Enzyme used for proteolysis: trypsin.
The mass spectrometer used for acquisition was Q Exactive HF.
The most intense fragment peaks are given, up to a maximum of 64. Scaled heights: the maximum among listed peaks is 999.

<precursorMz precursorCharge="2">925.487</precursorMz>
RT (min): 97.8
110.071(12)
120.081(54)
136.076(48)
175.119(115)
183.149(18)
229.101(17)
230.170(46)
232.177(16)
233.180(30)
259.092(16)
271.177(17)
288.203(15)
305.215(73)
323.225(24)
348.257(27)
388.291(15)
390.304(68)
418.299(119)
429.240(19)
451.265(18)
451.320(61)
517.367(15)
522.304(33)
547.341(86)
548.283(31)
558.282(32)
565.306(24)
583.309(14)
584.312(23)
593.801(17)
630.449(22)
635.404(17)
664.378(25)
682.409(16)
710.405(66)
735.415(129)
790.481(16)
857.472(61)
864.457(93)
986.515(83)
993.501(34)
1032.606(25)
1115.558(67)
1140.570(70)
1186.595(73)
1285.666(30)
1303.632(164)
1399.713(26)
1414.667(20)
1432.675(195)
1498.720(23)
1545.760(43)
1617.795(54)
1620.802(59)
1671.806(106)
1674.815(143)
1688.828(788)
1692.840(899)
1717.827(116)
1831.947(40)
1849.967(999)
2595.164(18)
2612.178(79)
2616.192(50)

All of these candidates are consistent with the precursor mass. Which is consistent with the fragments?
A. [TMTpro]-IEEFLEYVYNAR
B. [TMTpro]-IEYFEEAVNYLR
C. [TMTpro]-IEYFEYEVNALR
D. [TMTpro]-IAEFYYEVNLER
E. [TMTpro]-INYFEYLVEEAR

B = [TMTpro]-IEYFEEAVNYLR.

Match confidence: confident
Peak annotations: 175.119 = y1; 288.203 = y2; 451.265 = y3; 565.306 = y4; 664.378 = y5; 735.415 = y6; 864.457 = y7; 993.501 = y8; 1140.570 = y9; 1303.632 = y10; 1432.675 = y11; 418.299 = b1; 547.341 = b2; 710.405 = b3; 857.472 = b4; 986.515 = b5; 1115.558 = b6; 1186.595 = b7; 1285.666 = b8; 1399.713 = b9; 271.177 = y2-NH3; 548.283 = y4-NH3; 1414.667 = y11-H2O; 390.304 = a1; 682.409 = a3; 1849.967 = precursor; 120.081 = immonium F; 136.076 = immonium Y; 305.215 = tag ion